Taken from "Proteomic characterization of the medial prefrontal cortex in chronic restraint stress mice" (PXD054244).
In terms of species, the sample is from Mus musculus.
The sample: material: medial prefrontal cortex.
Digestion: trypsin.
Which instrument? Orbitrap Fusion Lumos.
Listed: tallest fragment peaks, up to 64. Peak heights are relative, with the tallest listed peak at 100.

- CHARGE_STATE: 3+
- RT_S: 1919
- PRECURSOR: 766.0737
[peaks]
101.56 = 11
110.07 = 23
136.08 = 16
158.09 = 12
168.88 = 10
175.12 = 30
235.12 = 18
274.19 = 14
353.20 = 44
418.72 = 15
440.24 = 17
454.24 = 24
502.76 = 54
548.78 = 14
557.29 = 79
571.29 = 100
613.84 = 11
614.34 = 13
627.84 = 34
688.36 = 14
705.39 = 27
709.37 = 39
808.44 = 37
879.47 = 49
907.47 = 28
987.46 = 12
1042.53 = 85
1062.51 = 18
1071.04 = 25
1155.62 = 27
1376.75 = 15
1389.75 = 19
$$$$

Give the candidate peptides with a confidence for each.
[+304.2071]-REDMAPHIYAVAQTAYR
Estimated probability: 90%
Alternatives: none

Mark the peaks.
110.07 (imm(H)) | 136.08 (imm(Y)) | 158.09 (y_1-NH3) | 175.12 (y_1) | 235.12 (internal PH) | 353.20 (b_3²⁺) | 418.72 (b_4²⁺) | 440.24 (y_8²⁺) | 454.24 (b_5²⁺) | 502.76 (b_6²⁺) | 571.29 (b_7²⁺) | 627.84 (b_8²⁺) | 688.36 (b_3-NH3) | 705.39 (b_3) | 709.37 (y_6) | 808.44 (y_7) | 879.47 (y_8) | 907.47 (b_5) | 1042.53 (y_9) | 1155.62 (y_10) | 1389.75 (y_12)